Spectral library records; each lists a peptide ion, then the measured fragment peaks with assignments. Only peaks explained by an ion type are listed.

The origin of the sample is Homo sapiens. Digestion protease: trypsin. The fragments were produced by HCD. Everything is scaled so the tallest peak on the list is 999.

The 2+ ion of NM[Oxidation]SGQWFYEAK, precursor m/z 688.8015
120.081 524 Imm-F
129.102 999 y1-H2O
130.086 381 y1-NH3
136.076 727 Imm-Y
147.113 854 y1
198.087 287 b2-CH4SO
201.123 377 y2-NH3
218.150 444 y2
262.085 412 b2
510.257 287 y4
657.319 268 y5
1115.515 377 y9
ID confidence: very high, 99%

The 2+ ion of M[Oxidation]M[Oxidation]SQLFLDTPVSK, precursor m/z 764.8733
120.081 347 Imm-F
129.102 999 y1-H2O
130.086 305 y1-NH3
147.113 625 y1
234.145 348 y2
295.078 308 b2
430.266 415 y4
531.316 312 y5
759.426 196 y7
906.491 310 y8
ID confidence: very high, 99%

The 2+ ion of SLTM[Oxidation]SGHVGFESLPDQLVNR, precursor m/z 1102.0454
120.081 84 Imm-F
175.119 298 y1
289.162 120 y2
388.229 102 y3
629.371 431 y5
666.318 120 b7-CH4SO
702.321 117 a7
730.318 264 b7
765.387 178 b8-CH4SO
801.395 124 a8
805.917 118 y14²⁺
829.385 324 b8
841.452 545 y7
1041.566 175 y9
1070.046 999 precursor-CH4SO²⁺
1093.041 145 precursor-H2O²⁺
1093.538 224 precursor-NH3²⁺
1170.612 110 y10
1317.682 94 y11
1362.636 107 b13
1374.699 604 y12
1473.771 205 y13
ID confidence: very high, 99%